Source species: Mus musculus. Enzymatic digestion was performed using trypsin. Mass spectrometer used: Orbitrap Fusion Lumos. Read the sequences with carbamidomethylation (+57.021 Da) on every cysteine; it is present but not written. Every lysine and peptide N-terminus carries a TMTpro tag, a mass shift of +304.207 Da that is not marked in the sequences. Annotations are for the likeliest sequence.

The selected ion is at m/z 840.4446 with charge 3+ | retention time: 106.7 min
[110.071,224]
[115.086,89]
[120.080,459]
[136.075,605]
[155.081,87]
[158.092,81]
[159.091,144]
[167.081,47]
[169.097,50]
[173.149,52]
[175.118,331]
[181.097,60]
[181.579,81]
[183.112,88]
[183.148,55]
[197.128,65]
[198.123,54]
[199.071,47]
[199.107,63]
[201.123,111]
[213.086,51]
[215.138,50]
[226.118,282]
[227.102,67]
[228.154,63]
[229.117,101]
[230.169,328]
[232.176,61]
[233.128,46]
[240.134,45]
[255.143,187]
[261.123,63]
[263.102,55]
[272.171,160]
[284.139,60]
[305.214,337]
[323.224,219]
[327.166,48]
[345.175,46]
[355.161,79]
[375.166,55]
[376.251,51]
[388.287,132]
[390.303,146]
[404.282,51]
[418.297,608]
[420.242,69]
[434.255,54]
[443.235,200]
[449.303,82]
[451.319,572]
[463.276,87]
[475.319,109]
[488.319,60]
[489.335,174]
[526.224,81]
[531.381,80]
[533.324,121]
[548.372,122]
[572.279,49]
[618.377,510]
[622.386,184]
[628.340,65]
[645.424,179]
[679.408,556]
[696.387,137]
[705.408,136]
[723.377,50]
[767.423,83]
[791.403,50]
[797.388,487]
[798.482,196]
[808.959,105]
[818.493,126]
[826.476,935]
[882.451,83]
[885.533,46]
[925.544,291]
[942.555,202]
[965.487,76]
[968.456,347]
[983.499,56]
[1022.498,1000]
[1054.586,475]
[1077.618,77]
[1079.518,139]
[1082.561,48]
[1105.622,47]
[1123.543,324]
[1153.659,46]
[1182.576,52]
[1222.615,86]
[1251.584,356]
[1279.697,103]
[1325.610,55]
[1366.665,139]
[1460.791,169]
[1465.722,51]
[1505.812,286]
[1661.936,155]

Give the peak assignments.
175.12 (y1) | 272.17 (y2) | 443.24 (y4) | 572.28 (y5) | 797.39 (y7) | 1022.50 (y9) | 1123.54 (y10) | 1222.62 (y11) | 1366.67 (y13) | 418.30 (b1) | 475.32 (b2) | 622.39 (b3) | 679.41 (b4) | 826.48 (b5) | 925.54 (b6) | 1054.59 (b7) | 1153.66 (b8) | 158.09 (y1-NH3) | 255.14 (y2-NH3) | 1279.70 (b10-H2O) | 390.30 (a1) | 798.48 (a5) | 181.10 (internal-TP-H2O) | 183.11 (internal-VT-H2O) | 198.12 (internal-PQ-CO) | 199.11 (internal-TP) | 201.12 (internal-VT) | 226.12 (internal-PQ) | 229.12 (internal-VE) | 327.17 (internal-TPQ) | 345.18 (internal-GSVT) | 355.16 (internal-PQE) | 526.22 (internal-PQEGN) | 120.08 (F immonium) | 305.21 (tag ion)

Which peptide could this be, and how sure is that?
LGFGFVEVGSVTPQPQEGNPR 0.99

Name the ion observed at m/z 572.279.
It is y5 at m/z 572.279: the last 5 residues (EGNPR), charge 1+.

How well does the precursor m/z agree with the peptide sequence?
By calculation the m/z is 840.4453, which means an error of -0.8 ppm.

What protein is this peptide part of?
Dihydroorotate dehydrogenase (quinone), mitochondrial (Dhodh, O35435), residues 110 to 130.

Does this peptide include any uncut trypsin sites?
None.